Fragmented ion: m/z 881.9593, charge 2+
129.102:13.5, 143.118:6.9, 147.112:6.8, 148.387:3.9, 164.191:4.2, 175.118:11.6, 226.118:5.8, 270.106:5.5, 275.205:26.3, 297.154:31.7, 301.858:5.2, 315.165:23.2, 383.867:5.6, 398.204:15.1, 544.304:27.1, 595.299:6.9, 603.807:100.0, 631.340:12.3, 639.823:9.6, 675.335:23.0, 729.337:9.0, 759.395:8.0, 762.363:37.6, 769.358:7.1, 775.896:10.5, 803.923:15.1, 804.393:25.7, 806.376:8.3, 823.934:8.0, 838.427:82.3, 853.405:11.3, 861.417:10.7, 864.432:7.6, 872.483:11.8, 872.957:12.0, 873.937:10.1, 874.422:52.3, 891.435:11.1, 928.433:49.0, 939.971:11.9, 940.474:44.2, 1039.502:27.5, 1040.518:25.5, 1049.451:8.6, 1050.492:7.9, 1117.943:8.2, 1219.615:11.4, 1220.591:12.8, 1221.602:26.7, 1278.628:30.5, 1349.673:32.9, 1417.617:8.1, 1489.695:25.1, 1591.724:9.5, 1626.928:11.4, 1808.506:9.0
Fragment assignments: y(1) = 147.112, y(2) = 275.205, y(5) = 544.304, y(6) = 631.340, y(8) = 759.395, y(9) = 872.483, y(12) = 1221.602, y(13) = 1278.628, y(13)^2 = 639.823, y(14) = 1349.673, y(14)^2 = 675.335, y(17)^2 = 803.923, b(4) = 315.165, b(10) = 891.435, b(14) = 1219.615, b(3)-H2O = 226.118, b(4)-H2O = 297.154, a(2) = 129.102, p-H2O^2 = 872.957, int(PGD) = 270.106, int(PGDK) = 398.204
Ranking:
1. GVSAVAGPHDIGASPGDKK (confidence 99%)
Theoretical neutral mass: 1761.9010 Da
Cleavages seen: 11 of 18
Protein match: DIS3-like exonuclease 2 (DIS3L2, Q8IYB7)
Measured neutral mass: 1761.904 Da

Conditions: Sample species: Homo sapiens. The sample: run type: fraction series; strain: MHCC97H; material: cells; health: hepatocellular carcinoma; method: Q Exactive, data-dependent LC-MS/MS; fraction: fraction 24. MS/MS fragmentation: HCD.